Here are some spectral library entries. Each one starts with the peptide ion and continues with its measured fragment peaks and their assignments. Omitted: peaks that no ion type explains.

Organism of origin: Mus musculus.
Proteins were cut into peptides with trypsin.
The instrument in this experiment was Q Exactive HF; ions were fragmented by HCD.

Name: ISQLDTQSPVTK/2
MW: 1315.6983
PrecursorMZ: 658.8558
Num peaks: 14
129.102 999 y1-H2O+
130.087 211 y1-NH3+
147.113 267 y1+
173.129 294 a2+
201.124 295 b2+
248.161 306 y2+
311.171 252 b3-H2O+
329.180 226 b3+
330.167 232 LDT internal
444.282 505 y4+
531.315 287 y5+
760.419 206 y7+
875.447 499 y8+
988.531 402 y9+
Estimated confidence: 99%